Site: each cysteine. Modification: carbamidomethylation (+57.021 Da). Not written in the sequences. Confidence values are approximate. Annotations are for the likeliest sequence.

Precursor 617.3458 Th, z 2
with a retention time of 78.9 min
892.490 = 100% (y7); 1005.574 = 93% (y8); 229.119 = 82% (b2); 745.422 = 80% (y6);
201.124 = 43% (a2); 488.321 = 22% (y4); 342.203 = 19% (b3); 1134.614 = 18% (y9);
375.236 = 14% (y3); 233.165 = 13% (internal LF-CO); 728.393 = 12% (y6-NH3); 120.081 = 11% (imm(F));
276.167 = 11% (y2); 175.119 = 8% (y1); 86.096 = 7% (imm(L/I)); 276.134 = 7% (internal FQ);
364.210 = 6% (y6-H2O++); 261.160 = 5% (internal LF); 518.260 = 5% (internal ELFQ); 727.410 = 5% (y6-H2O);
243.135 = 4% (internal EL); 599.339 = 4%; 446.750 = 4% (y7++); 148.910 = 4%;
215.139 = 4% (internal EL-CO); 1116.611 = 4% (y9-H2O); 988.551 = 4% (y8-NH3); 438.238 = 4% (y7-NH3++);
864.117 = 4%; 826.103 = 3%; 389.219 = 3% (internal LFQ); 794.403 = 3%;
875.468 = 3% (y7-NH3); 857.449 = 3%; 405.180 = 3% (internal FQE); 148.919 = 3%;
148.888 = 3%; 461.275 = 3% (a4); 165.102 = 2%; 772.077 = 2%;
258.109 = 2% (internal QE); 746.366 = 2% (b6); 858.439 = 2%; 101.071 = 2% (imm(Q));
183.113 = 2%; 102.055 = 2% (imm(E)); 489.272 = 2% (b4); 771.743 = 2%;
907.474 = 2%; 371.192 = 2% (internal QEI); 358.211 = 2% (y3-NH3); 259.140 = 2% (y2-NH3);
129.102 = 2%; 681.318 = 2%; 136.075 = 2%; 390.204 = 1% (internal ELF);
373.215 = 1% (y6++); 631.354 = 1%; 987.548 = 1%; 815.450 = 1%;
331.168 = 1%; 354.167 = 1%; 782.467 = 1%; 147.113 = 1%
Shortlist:
1. VELFQEIVTR, 0.99
Modifications: none
Chemical formula: C56H92N14O17
Mass error: +0.5 ppm
From protein: Rhoptry neck protein RON5 (RON5, S8ERS3)
Position in protein: 555-564
Observed mass: 1232.677 Da

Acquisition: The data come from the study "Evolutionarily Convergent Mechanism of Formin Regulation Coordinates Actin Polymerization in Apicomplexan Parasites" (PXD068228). In terms of species, the sample is from Toxoplasma gondii ME49. Conditions of this sample: strain: ME49; extract: in-gel tryptic digest. The protease here was trypsin. Which instrument? Orbitrap Eclipse.